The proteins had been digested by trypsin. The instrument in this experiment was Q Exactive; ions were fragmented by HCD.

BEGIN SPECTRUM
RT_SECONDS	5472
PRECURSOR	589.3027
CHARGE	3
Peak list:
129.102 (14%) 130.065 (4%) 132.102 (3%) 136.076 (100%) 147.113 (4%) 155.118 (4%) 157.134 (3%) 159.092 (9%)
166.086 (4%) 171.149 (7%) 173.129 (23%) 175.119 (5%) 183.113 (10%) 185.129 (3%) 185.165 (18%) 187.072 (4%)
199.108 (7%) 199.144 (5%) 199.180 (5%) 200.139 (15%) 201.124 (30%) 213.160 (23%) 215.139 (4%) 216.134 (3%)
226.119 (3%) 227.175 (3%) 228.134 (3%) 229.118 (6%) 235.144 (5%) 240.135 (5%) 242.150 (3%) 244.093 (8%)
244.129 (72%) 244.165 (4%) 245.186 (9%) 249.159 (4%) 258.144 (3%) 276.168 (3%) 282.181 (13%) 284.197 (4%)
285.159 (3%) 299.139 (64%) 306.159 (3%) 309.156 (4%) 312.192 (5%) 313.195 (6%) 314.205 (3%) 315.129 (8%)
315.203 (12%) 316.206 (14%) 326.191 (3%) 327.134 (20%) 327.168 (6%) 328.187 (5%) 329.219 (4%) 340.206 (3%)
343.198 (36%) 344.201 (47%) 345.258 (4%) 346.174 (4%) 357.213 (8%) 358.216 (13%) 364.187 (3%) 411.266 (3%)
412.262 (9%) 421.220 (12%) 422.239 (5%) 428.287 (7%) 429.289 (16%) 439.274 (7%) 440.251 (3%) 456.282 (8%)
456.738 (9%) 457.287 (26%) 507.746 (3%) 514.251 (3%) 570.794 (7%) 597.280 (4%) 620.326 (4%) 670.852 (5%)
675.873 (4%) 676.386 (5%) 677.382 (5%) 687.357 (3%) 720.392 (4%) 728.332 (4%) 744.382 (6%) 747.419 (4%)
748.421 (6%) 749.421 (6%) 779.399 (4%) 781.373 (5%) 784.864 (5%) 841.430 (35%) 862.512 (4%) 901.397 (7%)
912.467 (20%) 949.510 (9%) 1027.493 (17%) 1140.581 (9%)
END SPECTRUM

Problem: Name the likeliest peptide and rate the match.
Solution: YYVTVIDAPGHRDFI
Confidence: high, 99%

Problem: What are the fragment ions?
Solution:
| m/z | ion |
|---|---|
| 132.102 | y1 |
| 136.076 | imm. Y |
| 226.119 | int APG |
| 299.139 | a2 |
| 314.205 | int TVI |
| 327.134 | b2 |
| 328.187 | int VID |
| 346.174 | int YVT-H2O |
| 364.187 | int YVT |
| 421.220 | y7²⁺ |
| 456.738 | y8²⁺ |
| 514.251 | y9²⁺ |
| 570.794 | y10²⁺ |
| 620.326 | y11²⁺ |
| 670.852 | y12²⁺ |
| 687.357 | y5 |
| 720.392 | y13²⁺ |
| 744.382 | y6 |
| 841.430 | y7 |
| 912.467 | y8 |
| 1027.493 | y9 |
| 1140.581 | y10 |

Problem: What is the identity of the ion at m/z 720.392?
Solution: The peak at m/z 720.392 is y13²⁺: the last 13 residues (VTVIDAPGHRDFI), charge 2+.

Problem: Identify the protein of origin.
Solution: Elongation factor 1-alpha (NEMVEDRAFT_v1g247215, A7SSW8), residues 85 to 99; number of other genes with the same peptide: 1.

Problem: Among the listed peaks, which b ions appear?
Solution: b2.

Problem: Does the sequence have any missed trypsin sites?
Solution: 1 skipped, after R12.